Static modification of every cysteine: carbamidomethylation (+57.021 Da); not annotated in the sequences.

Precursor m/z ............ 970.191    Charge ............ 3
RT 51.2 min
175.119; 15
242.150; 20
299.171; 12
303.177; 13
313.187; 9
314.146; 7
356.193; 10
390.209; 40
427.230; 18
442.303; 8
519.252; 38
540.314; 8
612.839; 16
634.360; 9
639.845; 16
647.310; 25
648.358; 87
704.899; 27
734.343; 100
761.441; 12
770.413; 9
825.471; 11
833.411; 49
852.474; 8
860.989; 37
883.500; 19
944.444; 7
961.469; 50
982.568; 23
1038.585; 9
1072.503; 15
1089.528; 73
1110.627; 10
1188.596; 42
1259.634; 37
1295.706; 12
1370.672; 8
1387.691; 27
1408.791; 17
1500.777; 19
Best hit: LQNASKQIVQNAILQAVQQVSQESQR
Posterior probability: 99%
Mods: none
Share of listed intensity explained: 97%
Backbone bonds with an ion: 22 of 25
Measured neutral mass: 2907.551 Da
Peaks accounted for:
| m/z | ion |
|---|---|
| 175.119 | y1 |
| 242.150 | b2 |
| 299.171 | int NAI |
| 303.177 | y2 |
| 313.187 | int LQA |
| 314.146 | int QNA |
| 356.193 | b3 |
| 390.209 | y3 |
| 427.230 | b4 |
| 519.252 | y4 |
| 612.839 | b11++ |
| 639.845 | b12-NH3++ |
| 647.310 | y5 |
| 648.358 | b12++ |
| 704.899 | b13++ |
| 734.343 | y6 |
| 761.441 | b14++ |
| 770.413 | b7 |
| 825.471 | b15++ |
| 833.411 | y7 |
| 852.474 | b16-NH3++ |
| 860.989 | b16++ |
| 883.500 | b8 |
| 944.444 | y8-NH3 |
| 961.469 | y8 |
| 982.568 | b9 |
| 1038.585 | b19++ |
| 1072.503 | y9-NH3 |
| 1089.528 | y9 |
| 1110.627 | b10 |
| 1188.596 | y10 |
| 1259.634 | y11 |
| 1295.706 | b12 |
| 1370.672 | y12-NH3 |
| 1387.691 | y12 |
| 1408.791 | b13 |
| 1500.777 | y13 |

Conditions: Sample conditions: run type: standard. The experiment used HCD for fragmentation. No biological sample was used; the peptides were synthesised.